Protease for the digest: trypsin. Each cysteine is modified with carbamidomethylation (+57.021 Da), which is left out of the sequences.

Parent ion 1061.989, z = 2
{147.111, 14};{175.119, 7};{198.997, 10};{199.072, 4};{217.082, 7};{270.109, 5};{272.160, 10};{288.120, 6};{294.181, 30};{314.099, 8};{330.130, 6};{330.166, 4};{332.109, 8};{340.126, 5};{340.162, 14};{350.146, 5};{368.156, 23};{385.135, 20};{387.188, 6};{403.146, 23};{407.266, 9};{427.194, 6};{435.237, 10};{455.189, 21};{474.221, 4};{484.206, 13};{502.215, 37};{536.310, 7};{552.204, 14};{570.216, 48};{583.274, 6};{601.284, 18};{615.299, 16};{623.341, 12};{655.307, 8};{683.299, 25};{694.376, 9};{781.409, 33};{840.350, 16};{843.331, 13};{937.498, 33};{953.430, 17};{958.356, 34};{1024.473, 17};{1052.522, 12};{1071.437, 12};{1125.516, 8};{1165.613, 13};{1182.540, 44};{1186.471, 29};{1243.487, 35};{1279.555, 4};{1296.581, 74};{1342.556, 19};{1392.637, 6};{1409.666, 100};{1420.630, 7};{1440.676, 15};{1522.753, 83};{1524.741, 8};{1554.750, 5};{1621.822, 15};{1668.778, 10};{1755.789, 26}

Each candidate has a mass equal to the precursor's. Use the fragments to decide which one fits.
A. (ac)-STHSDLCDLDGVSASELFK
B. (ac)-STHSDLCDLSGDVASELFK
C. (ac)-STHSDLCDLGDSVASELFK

A, that is, (ac)-STHSDLCDLDGVSASELFK. In terms of matched b and y ions, the counts are 22 for A, 18 for B and 19 for C.

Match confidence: firm
Matched peaks: y1 = 147.111, int SE-H2O = 199.072, int SE = 217.082, int ASE-H2O = 270.109, int ASE = 288.120, y2 = 294.181, int SEL = 330.166, int HSD = 340.126, a3 = 340.162, b3-H2O = 350.146, b3 = 368.156, y3 = 407.266, a4 = 427.194, b4 = 455.189, y4 = 536.310, b5-H2O = 552.204, b5 = 570.216, y5 = 623.341, a6 = 655.307, b6 = 683.299, y6 = 694.376, y7 = 781.409, b7 = 843.331, y9 = 937.498, b8 = 958.356, y10 = 1052.522, b9 = 1071.437, y11 = 1165.613, b10 = 1186.471, b11 = 1243.487, b12 = 1342.556, y13 = 1440.676, y15 = 1668.778
Probable second peptide in the scan: VDDTAVIINGTALMCNPYR (2+, m/z 1062.02): y1 = 175.119, b3 = 330.130, y3 = 435.237, b5 = 502.215, b6 = 601.284, y6 = 840.350, y7 = 953.430, y8 = 1024.473, y9 = 1125.516, y10 = 1182.540, y11 = 1296.581, y12 = 1409.666, y13 = 1522.753, y14 = 1621.822